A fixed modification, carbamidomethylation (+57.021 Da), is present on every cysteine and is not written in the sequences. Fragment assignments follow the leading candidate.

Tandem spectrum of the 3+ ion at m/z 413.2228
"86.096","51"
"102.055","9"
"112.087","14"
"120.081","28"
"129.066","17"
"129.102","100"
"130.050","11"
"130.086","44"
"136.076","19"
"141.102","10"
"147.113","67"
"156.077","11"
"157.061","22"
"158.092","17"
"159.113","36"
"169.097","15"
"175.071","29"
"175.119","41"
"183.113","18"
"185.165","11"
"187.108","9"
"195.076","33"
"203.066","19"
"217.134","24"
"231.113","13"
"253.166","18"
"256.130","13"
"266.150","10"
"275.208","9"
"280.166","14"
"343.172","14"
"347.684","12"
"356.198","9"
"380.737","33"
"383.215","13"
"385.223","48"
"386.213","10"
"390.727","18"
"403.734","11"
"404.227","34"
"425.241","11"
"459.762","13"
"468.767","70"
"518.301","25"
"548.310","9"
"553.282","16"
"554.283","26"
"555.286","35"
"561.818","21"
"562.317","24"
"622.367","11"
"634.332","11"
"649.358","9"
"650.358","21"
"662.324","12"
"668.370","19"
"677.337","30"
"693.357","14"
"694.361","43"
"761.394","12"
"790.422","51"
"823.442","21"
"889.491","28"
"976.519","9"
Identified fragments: {"86.096": "immonium L/I", "112.087": "immonium R-NH3", "129.102": "y1-H2O", "130.086": "y1-NH3", "136.076": "immonium Y", "147.113": "y1", "175.071": "a2", "203.066": "b2", "275.208": "y2", "385.223": "int IDR", "459.762": "y7-H2O^2+", "468.767": "y7^2+", "518.301": "y8^2+", "561.818": "y9^2+", "562.317": "int RNYK", "823.442": "y6"}
Rank 1: N[Deamidated]SVIDRNYKK - 0.99
Mods: deamidation on N1
Chemical formula: C53H88N16O18
Precursor error: +0.3 ppm
Intensity explained: 39%
Bond coverage: 6 of 9
Measured neutral mass: 1236.647 Da

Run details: The origin of the sample is Borreliella burgdorferi. Proteome resource for common Borrelia burgdorferi isolates, built from total proteome, secretome and membrane proteome datasets of laboratory and infective isolates grown under different conditions. These runs cover B31 in stationary phase, surface-biotinylated membrane proteome of B31-5A4, and a high pH fractionated total proteome of B31-5A4. The sample: run type: fraction series; strain: B31-5A4; extract: total proteome, high pH reversed-phase fractionation; fraction: fraction 3.